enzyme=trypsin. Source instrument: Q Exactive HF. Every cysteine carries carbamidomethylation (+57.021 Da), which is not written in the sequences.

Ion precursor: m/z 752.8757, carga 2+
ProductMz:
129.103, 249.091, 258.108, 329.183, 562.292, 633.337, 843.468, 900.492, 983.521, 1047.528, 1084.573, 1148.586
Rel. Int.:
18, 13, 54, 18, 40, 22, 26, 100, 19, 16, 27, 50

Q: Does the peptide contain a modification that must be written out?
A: Yes, the peptide has oxidation on M6.

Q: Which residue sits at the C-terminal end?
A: Arginine, symbol R.

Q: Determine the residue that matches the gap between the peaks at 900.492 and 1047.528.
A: The gap amounts to 147.036; the matching residue is methionine (M) with oxidation at residue mass 147.035.

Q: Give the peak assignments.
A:
y5	562.292
y6	633.337
y8	843.468
y9	900.492
y10	1047.528
y11	1148.586
b3	258.108
y11-64	1084.573
internal-TM(ox)	249.091

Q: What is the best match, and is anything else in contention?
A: AEGVTM(ox)GPLASTAQR
Estimated confidence: 99%

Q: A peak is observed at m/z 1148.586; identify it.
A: m/z 1148.586 corresponds to y11, i.e. the last 11 residues (TMGPLASTAQR), charge 1+.

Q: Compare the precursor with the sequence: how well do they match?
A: That is an error of +1.1 ppm, since the calculated m/z is 752.8748.

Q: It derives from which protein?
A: Phenylacetic acid degradation bifunctional protein PaaZ (paaZ, A0AAJ6AQF5, Microbacterium maritypicum), residues 333 to 347 (other genes whose proteins hold it: 1).